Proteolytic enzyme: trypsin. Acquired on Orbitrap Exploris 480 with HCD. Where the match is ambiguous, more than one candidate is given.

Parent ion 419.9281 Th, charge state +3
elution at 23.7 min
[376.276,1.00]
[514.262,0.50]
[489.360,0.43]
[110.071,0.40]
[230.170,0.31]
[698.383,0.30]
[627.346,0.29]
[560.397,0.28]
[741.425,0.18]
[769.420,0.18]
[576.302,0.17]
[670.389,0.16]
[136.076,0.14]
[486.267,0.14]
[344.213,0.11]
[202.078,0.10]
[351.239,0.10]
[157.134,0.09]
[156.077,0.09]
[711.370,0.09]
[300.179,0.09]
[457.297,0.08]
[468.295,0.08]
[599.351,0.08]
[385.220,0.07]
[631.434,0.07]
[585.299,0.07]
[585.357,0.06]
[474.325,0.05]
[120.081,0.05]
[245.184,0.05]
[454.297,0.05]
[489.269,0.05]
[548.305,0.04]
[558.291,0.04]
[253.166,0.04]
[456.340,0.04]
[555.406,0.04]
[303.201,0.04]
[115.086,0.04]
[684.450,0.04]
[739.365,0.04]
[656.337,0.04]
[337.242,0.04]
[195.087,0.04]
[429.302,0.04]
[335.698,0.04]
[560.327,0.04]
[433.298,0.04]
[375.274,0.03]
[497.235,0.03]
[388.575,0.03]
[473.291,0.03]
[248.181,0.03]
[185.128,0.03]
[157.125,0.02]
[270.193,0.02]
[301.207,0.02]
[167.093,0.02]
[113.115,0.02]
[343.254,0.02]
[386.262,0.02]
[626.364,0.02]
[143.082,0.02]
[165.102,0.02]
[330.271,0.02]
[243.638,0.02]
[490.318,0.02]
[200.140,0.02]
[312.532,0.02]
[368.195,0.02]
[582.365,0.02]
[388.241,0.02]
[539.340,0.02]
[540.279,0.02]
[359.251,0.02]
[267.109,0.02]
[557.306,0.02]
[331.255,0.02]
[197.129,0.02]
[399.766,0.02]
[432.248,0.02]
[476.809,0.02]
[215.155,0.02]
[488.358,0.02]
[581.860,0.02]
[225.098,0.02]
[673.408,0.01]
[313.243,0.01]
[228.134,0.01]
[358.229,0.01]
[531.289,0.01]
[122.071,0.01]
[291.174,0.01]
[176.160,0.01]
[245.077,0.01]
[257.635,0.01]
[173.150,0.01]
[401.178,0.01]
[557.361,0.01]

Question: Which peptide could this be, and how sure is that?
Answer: LRDEIAALK(+229.16)
Certainty: 99%

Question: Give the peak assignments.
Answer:
ion	m/z
y1	376.28
y2	489.36
y2++	245.18
y3	560.40
y4	631.43
b2	270.19
b3	385.22
b4	514.26
b4++	257.64
b5	627.35
b6	698.38
b7	769.42
y1-NH3	359.25
b2-NH3	253.17
b3-NH3	368.20
b4-NH3	497.24
a4	486.27
a5	599.35
a6	670.39
a7	741.43
internal AA-CO	115.09
internal AA	143.08
internal IA-CO	157.13
internal IA	185.13
internal DE	245.08
internal RDE	401.18
whole tag	230.17

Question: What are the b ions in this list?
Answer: b2, b3, b4, b5, b6 and b7.

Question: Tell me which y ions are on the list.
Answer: y1, y2, y3 and y4.